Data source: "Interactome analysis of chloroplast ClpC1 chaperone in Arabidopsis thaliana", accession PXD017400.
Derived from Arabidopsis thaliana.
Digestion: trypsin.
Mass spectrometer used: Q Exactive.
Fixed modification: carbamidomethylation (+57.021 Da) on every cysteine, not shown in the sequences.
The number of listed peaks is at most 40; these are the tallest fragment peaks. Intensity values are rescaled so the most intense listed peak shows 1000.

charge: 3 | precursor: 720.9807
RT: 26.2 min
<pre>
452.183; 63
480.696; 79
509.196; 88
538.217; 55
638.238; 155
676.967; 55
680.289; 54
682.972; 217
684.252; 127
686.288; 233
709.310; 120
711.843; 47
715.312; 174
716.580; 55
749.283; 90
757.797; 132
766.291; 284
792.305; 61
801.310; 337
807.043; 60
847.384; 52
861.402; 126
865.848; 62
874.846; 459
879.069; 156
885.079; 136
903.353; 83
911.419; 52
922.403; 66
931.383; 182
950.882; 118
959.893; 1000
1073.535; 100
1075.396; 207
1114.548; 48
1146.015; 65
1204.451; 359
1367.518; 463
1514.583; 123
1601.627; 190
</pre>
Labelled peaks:
ion	m/z
y3 +CCR[+14.0157]	509.196
y4 +E	638.238
y5 +Q	766.291
y6 +H	903.353
y6^2+	452.183
y7^2+ +G	480.696
y8 +D	1075.396
y9 +E	1204.451
y10 +Y	1367.518
y10^2+	684.252
y11 +F	1514.583
y11^2+	757.797
y12 +S	1601.627
y12^2+	801.310
y13^2+ +F	874.846
y14^2+ +L	931.383
y15^2+ +G	959.893
y5-NH3	749.283
y12-H2O^2+	792.305
y13-H2O^2+	865.848
y15-H2O^2+	950.882
prec-NH3^3+	715.312
Sequence: NKGLFSFYEDGHQECCR[+14.0157]
Confidence: 75%
Other possibilities: NKGLFSFYEDGHQE[+14.0157]CCR (15%)
The peaks do not settle the modification site.